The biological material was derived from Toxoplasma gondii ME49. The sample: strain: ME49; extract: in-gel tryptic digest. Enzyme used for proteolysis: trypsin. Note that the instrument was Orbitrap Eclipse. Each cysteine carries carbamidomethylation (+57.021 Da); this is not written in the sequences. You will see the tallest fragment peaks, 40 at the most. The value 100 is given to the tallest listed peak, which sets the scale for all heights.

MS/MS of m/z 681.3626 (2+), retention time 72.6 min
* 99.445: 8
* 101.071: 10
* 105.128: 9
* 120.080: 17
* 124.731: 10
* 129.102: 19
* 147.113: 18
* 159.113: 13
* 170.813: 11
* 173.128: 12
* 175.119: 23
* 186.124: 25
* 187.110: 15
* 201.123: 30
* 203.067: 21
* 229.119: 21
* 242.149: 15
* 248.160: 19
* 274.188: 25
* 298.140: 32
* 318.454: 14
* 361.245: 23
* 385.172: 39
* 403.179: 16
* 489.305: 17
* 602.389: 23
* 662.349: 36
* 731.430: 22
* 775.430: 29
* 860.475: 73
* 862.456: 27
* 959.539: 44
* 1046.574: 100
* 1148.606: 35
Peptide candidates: {"DSLSVEELQLTK": "firm"}
Mods: none
Molecular formula: C58H100N14O23
Calculated monoisotopic mass: 1360.7086 Da
Error: +1.5 ppm
Explained intensity: 69%
Precursor neutral mass: 1360.711 Da
Order not fixed by the main ion series: D1-S2
Peak annotations: y1 at 147.11, y2 at 248.16, y3 at 361.25, y4 at 489.31, y5 at 602.39, y6 at 731.43, y7 at 860.48, y8 at 959.54, y9 at 1046.57, b2 at 203.07, b4 at 403.18, y1-H2O at 129.10, b3-H2O at 298.14, b4-H2O at 385.17, int. SV-CO at 159.11, int. SL-CO at 173.13, int. SV at 187.11, int. SL at 201.12, int. VE at 229.12, int. LQ at 242.15, Q immonium at 101.07